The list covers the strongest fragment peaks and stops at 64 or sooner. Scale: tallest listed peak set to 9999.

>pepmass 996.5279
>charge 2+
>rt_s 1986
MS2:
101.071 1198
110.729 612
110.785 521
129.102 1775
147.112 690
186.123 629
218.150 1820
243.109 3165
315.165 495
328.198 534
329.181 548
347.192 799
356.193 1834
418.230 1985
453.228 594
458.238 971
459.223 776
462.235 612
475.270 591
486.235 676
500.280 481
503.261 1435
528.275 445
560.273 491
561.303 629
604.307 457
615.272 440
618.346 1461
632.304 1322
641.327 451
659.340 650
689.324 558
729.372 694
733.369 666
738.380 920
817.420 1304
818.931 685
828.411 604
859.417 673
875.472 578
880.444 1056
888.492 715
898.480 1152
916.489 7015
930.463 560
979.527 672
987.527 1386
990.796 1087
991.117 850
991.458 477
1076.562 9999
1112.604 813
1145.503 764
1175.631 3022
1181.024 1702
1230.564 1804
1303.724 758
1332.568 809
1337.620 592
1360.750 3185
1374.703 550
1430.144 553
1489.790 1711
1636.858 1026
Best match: GGQLFEGKVPVFDTVAEAK
P(correct): 0.99
Modifications: none | Calculated mass: 1991.0364 Da | Intensity explained: 79% | Backbone bonds with an ion: 15 of 18 | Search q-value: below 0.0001 | From protein: Succinate--CoA ligase [ADP-forming] subunit alpha (sucD, B2UMH4) | Taxon: Akkermansia muciniphila | Neutral mass: 1991.041 Da | Stretches of unproven order: G1-Q3, P10-V11
Fragment assignments:
147.112 y1
218.150 y2
347.192 y3
418.230 y4
618.346 y6
733.369 y7
880.444 y8
1076.562 y10
1175.631 y11
1303.724 y12
1360.750 y13
1489.790 y14
1636.858 y15
818.931 y15^2+
875.472 y16^2+
243.109 b3
356.193 b4
503.261 b5
632.304 b6
689.324 b7
817.420 b8
916.489 b9
1112.604 b11
1374.703 b13
738.380 b14^2+
129.102 y1-18
329.181 y3-18
486.235 b5-17
615.272 b6-17
898.480 b9-18
729.372 b14-18^2+
328.198 a4
604.307 a6
888.492 a9
987.527 prec-18^2+
186.123 int(GK)
315.165 int(EGK)
459.223 int(PVFD)
462.235 int(FEGK)
560.273 int(PVFDT)
659.340 int(PVFDTV)
101.071 imm. Q

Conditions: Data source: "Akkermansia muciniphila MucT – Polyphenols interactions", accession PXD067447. The origin of the sample is Akkermansia muciniphila ATCC BAA-835. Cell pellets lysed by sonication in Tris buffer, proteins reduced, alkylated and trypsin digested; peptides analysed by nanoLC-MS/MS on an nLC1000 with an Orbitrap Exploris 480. Conditions of this sample: strain: MucT (ATCC BAA-835); material: cells; medium: basal medium; treatment: vehicle control; time: 21 h. Digestion: trypsin. Which instrument and fragmentation? Orbitrap Exploris 480 and HCD.